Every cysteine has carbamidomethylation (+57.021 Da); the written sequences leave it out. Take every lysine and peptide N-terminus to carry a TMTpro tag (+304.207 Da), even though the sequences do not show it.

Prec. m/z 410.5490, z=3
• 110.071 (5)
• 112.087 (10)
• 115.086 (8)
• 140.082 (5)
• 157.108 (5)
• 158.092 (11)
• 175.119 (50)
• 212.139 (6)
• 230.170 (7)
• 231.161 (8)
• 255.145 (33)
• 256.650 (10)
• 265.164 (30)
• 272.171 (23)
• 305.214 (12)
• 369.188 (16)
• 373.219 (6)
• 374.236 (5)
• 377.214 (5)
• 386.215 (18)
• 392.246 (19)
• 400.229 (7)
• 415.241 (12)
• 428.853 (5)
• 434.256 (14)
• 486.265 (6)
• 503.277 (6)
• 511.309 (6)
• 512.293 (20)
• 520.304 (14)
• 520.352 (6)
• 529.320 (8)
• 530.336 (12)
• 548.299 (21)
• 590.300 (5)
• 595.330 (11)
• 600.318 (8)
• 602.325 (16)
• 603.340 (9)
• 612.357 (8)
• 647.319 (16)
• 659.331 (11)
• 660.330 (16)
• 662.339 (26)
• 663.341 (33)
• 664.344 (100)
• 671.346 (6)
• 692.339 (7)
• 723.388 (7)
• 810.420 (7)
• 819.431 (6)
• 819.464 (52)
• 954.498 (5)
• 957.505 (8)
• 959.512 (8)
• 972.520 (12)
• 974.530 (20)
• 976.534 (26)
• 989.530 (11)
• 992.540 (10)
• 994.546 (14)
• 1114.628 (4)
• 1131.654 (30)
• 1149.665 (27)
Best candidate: SQT[+79.9663]PTRR
Assignment confidence: 99%
Mods: phosphorylation on T3; Calculated monoisotopic mass: 1228.6250 Da; Cleavages seen: 4 of 6; Protein: Serine/arginine repetitive matrix protein 2 (Srrm2, Q8BTI8); Organism: Mus musculus; Order not shown by the fragments: P4-R6
Ions assigned:
• 110.071 (5) [unassigned]
• 112.087 (10) [immonium R-NH3]
• 115.086 (8) [unassigned]
• 140.082 (5) [unassigned]
• 157.108 (5) [y1-H2O]
• 158.092 (11) [y1-NH3]
• 175.119 (50) [y1]
• 212.139 (6) [unassigned]
• 230.170 (7) [unassigned]
• 231.161 (8) [unassigned]
• 255.145 (33) [unassigned]
• 256.650 (10) [y4-NH3(2+)]
• 265.164 (30) [y4(2+)]
• 272.171 (23) [unassigned]
• 305.214 (12) [tag ion]
• 369.188 (16) [unassigned]
• 373.219 (6) [unassigned]
• 374.236 (5) [unassigned]
• 377.214 (5) [unassigned]
• 386.215 (18) [unassigned]
• 392.246 (19) [b1]
• 400.229 (7) [unassigned]
• 415.241 (12) [y3-NH3]
• 428.853 (5) [unassigned]
• 434.256 (14) [unassigned]
• 486.265 (6) [unassigned]
• 503.277 (6) [b2-NH3]
• 511.309 (6) [y4-H2O]
• 512.293 (20) [y4-NH3]
• 520.304 (14) [b2]
• 520.352 (6) [unassigned]
• 529.320 (8) [y4]
• 530.336 (12) [unassigned]
• 548.299 (21) [unassigned]
• 590.300 (5) [unassigned]
• 595.330 (11) [unassigned]
• 600.318 (8) [unassigned]
• 602.325 (16) [unassigned]
• 603.340 (9) [b3-H3PO4]
• 612.357 (8) [y5-H3PO4]
• 647.319 (16) [unassigned]
• 659.331 (11) [unassigned]
• 660.330 (16) [unassigned]
• 662.339 (26) [unassigned]
• 663.341 (33) [unassigned]
• 664.344 (100) [unassigned]
• 671.346 (6) [unassigned]
• 692.339 (7) [unassigned]
• 723.388 (7) [unassigned]
• 810.420 (7) [unassigned]
• 819.431 (6) [unassigned]
• 819.464 (52) [unassigned]
• 954.498 (5) [unassigned]
• 957.505 (8) [unassigned]
• 959.512 (8) [unassigned]
• 972.520 (12) [unassigned]
• 974.530 (20) [unassigned]
• 976.534 (26) [unassigned]
• 989.530 (11) [unassigned]
• 992.540 (10) [unassigned]
• 994.546 (14) [unassigned]
• 1114.628 (4) [unassigned]
• 1131.654 (30) [unassigned]
• 1149.665 (27) [unassigned]

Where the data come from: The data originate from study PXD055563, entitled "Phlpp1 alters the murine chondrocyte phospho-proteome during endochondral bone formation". The sample derives from Mus musculus. Sample details: material: chondrocytes; extract: phosphopeptide enriched (Fe-NTA); fraction: 11. The protease here was trypsin. Data acquired on Orbitrap Fusion Lumos.